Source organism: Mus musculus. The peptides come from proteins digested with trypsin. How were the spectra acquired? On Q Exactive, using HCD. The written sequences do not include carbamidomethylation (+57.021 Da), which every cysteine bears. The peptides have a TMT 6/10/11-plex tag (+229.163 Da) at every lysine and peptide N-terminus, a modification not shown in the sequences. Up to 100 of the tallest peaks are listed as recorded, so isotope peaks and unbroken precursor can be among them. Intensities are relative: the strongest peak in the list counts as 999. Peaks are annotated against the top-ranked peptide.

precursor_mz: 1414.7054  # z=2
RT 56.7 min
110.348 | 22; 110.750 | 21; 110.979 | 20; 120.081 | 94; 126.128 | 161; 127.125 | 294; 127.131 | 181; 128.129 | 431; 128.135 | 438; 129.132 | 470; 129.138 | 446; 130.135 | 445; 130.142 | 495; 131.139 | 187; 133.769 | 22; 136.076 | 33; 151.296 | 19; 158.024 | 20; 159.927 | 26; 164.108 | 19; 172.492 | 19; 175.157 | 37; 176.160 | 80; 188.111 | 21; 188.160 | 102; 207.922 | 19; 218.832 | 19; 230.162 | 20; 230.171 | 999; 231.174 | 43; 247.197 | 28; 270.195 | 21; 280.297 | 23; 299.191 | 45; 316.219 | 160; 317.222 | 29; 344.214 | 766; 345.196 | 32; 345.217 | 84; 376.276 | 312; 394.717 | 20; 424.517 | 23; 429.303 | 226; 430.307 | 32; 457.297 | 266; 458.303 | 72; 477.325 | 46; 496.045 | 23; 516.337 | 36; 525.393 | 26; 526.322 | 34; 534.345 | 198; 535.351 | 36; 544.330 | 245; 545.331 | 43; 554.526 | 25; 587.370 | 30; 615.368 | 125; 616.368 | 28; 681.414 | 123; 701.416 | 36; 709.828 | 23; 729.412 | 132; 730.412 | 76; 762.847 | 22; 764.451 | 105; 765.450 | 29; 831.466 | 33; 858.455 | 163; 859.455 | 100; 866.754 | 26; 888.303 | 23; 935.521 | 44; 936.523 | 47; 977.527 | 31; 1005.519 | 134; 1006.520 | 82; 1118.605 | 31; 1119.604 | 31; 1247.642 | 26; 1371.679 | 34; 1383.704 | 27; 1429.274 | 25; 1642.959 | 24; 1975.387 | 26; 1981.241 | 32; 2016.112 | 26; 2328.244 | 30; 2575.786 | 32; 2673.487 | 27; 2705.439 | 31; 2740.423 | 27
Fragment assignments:
immonium F	120.08
tag reporter	126.13
tag reporter	127.13
tag reporter	127.13
tag reporter	128.13
tag reporter	128.14
tag reporter	129.13
tag reporter	129.14
tag reporter	130.14
tag reporter	130.14
tag reporter	131.14
immonium Y	136.08
tag ion	230.17
tag ion iso1	231.17
a(1)	316.22
a(1) iso1	317.22
b(1)	344.21
b(1) iso1	345.22
y(1)	376.28
a(2)	429.30
a(2) iso1	430.31
b(2)	457.30
b(2) iso1	458.30
y(2)	477.33
a(3)	516.34
b(3)-H2O	526.32
y(3)	534.35
y(3) iso1	535.35
b(3)	544.33
b(3) iso1	545.33
a(4)	587.37
b(4)	615.37
b(4) iso1	616.37
y(4)	681.41
a(5)	701.42
b(5)	729.41
b(5) iso1	730.41
y(5)-CH4SO	764.45
y(5)-CH4SO iso1	765.45
b(6)	858.46
b(6) iso1	859.46
y(7)-CH4SO	935.52
y(7)-CH4SO iso1	936.52
a(7)	977.53
b(7)	1005.52
b(7) iso1	1006.52
b(8)	1118.61
b(8) iso1	1119.60
b(9)	1247.64
ID: NISANEFLEFGSYQGNM(+15.99)FGTK - 99%
Precursor error: +2.5 ppm
Explained intensity: 88%
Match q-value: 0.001
From protein: 55 kDa erythrocyte membrane protein (Mpp1, P70290)
Position in protein: 342-362
Residues whose order the peaks leave open: F10-M17